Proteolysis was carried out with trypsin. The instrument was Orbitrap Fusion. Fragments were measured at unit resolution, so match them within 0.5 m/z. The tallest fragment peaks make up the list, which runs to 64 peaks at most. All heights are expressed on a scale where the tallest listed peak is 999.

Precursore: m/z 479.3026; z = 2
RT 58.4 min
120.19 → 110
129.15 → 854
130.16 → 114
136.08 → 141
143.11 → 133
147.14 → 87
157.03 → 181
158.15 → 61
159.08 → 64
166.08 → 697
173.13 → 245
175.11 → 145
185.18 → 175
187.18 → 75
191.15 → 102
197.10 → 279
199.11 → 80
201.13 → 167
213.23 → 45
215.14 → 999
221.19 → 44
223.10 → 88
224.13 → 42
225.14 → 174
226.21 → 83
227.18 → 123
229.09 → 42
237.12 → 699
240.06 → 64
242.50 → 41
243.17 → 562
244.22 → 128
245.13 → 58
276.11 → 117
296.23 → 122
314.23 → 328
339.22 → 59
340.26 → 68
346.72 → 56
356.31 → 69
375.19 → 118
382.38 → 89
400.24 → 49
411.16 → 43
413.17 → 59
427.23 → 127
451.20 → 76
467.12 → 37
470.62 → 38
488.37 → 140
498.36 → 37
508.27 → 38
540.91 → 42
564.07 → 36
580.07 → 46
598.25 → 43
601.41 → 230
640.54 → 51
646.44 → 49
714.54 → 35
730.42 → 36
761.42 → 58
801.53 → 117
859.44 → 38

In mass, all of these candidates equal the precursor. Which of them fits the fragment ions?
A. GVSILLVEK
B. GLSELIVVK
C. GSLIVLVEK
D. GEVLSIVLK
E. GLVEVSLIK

Answer: A (GVSILLVEK). Match counts for b and y ions: 11 for A, 2 for B, 7 for C, 4 for D and 3 for E.

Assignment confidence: 99%
Ions assigned: 129.15 (a2), 147.14 (y1), 157.03 (b2), 276.11 (y2), 339.22 (b4-H2O), 375.19 (y3), 488.37 (y4), 601.41 (y5), 714.54 (y6), 801.53 (y7)